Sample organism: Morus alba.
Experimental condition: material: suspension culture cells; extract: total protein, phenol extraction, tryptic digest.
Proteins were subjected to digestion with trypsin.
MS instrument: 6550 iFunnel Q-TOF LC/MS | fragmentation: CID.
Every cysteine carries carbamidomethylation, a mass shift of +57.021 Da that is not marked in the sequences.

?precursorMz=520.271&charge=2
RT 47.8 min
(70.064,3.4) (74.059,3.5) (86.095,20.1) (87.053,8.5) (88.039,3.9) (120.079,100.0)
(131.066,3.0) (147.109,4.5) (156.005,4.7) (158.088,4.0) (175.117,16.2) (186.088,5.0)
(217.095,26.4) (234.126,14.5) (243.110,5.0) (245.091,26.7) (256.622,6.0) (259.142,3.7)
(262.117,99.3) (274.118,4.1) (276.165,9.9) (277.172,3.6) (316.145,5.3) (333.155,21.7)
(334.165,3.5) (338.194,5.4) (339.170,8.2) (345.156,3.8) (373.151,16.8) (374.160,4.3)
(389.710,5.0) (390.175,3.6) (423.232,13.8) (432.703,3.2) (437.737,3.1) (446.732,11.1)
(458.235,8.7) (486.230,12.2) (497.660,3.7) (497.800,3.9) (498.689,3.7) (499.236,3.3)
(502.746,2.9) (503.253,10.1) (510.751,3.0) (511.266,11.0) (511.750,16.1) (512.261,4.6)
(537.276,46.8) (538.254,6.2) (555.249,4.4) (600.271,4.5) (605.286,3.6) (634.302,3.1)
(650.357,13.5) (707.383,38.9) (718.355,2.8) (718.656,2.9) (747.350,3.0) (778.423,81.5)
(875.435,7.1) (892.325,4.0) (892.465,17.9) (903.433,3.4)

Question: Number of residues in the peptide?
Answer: 9 residues long.

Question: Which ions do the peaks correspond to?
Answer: {"74.059": "T immonium", "86.095": "L/I immonium", "120.079": "F immonium", "158.088": "y_1-NH3", "175.117": "y_1", "186.088": "int. NA", "234.126": "a_2", "245.091": "b_2-NH3", "259.142": "y_2-NH3", "262.117": "b_2", "276.165": "y_2", "333.155": "b_3", "373.151": "b_4-NH3", "389.710": "y_7(2+)", "390.175": "b_4", "423.232": "y_3", "446.732": "y_8(2+)", "486.230": "b_5-NH3", "503.253": "b_5", "511.266": "parent-H2O(2+)", "511.750": "parent-NH3(2+)", "537.276": "y_4", "600.271": "b_6-NH3", "650.357": "y_5", "707.383": "y_6", "747.350": "b_7-NH3", "778.423": "y_7", "875.435": "y_8-NH3", "892.465": "y_8"}

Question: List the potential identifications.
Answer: FNAGLNFTR
Confidence: near certain, 99%

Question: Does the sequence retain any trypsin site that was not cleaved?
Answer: Zero missed sites.